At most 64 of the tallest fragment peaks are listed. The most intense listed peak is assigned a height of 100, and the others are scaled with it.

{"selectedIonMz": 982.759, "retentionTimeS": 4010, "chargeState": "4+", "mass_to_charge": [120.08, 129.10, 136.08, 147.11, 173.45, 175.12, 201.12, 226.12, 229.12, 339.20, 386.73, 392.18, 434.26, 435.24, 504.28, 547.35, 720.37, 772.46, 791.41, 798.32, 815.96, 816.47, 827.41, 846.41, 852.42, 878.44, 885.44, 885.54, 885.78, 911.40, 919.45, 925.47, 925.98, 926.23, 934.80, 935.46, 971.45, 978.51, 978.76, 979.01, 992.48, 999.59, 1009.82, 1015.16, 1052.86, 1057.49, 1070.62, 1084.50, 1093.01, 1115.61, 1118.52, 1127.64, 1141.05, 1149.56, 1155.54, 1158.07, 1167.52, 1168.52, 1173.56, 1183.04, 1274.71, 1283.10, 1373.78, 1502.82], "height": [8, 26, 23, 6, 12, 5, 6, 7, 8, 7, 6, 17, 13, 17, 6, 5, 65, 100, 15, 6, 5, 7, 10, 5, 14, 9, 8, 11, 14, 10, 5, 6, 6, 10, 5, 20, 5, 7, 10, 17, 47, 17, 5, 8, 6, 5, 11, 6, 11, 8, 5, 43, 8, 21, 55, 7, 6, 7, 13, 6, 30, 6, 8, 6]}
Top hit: IDYINAHGTSTPANDKNETAAIKEVFGANIPQISSIK - 99%
Share of listed intensity explained: 68%
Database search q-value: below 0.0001
Protein match: 3-oxoacyl-[acyl-carrier-protein] synthase 2 (SMUL_2526, A0AA86AN82)
Residues: 291-327
Precursor neutral mass: 3927.007 Da
Order taken from the database: I1-D2, I4-H7, G8-T11, P12-K16, N17-E18, T19-A20, P31-Q32, S34-I36
Matched peaks: 120.08 = Imm-F | 129.10 = y1-18 | 136.08 = Imm-Y | 147.11 = y1 | 201.12 = a2 | 226.12 = int(PQ) | 229.12 = b2 | 339.20 = int(IPQ) | 386.73 = y7^2 | 392.18 = b3 | 434.26 = y4 | 504.28 = int(KEVF) | 547.35 = y5 | 772.46 = y7 | 815.96 = y15^2 | 816.47 = y15^2 13C | 827.41 = b7 | 852.42 = b24^3 | 885.44 = b25^3 | 885.54 = y8 | 885.78 = b25^3 13C | 971.45 = b18^2 | 978.51 = precursor-17^4 | 978.76 = precursor-17^4 13C | 979.01 = precursor-17^4 13C2 | 999.59 = y9 | 1015.16 = b29^3 | 1052.86 = b30^3 | 1057.49 = b20^2 | 1070.62 = y10 | 1084.50 = b21-17^2 | 1093.01 = b21^2 | 1115.61 = y21^2 | 1127.64 = y11 | 1141.05 = b22-17^2 | 1149.56 = b22^2 | 1155.54 = b11-18 | 1173.56 = b11 | 1274.71 = y12 | 1373.78 = y13 | 1502.82 = y14

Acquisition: The study covers Sulfurospirillum multivorans and Sulfurospirillum cavolei NBRC 109482. Proteomics of Sulfurospirillum multivorans and Sulfurospirillum cavolei to study fermentative hydrogen production. Cells were grown on pyruvate alone (fermentation) or pyruvate with fumarate as electron acceptor (respiration), and their proteomes were compared to identify the hydrogenase and enzymes involved in fermentation. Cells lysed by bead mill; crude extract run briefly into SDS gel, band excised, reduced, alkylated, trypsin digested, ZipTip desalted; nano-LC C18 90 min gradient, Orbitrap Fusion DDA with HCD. Sample details: material: cells; extract: crude extract, short SDS gel cleanup. The proteins had been digested by trypsin. Tandem mass spectra were obtained on Orbitrap Fusion by means of HCD fragmentation.